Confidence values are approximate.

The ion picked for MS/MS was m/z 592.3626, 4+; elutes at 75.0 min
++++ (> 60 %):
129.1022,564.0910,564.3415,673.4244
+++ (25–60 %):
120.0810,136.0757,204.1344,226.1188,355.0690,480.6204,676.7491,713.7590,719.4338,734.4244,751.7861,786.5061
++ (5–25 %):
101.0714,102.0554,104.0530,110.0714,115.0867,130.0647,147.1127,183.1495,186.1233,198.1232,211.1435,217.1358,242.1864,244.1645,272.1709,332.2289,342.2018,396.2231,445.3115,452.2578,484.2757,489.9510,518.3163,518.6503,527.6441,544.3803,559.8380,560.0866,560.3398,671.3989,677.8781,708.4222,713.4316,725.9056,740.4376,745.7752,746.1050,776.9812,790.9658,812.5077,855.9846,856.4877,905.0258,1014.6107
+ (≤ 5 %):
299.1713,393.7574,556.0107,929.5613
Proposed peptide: LPQGLSFAKRLQQLIEVLKGK
Conf.: near certain
Precursor error: +0.2 ppm; Explained intensity: 64%; Protein: Acrosin (ACR, P10323); Protein positions: 378-398; Taxon: Homo sapiens; Order not fixed by the main ion series: S6-F7, A8-Q13
Assigned peaks: 101.07: Imm-Q; 102.06: Imm-E; 120.08: Imm-F; 129.10: y1-H2O; 147.11: y1; 183.15: a2; 186.12: y2-H2O; 204.13: y2; 211.14: b2; 299.17: internal-QGL; 332.23: y3; 342.20: internal-IEV; 393.76: y7++; 396.22: b4; 445.31: y4; 484.28: internal-QLIE; 489.95: b13+++; 527.64: b14+++; 544.38: y5; 564.09: y20++++; 564.34: y20++++ isotope; 673.42: y6; 676.75: y18+++; 719.43: y19+++; 725.91: b13-NH3++; 734.42: b13++; 751.79: y20+++; 786.51: y7; 790.97: b14++; 812.51: y14++; 929.56: y16++; 1014.61: y18++

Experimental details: The sample material stems from Homo sapiens. Conditions of this sample: material: ejaculated spermatozoa. Proteolytic enzyme: trypsin. The spectra were recorded with HCD fragmentation.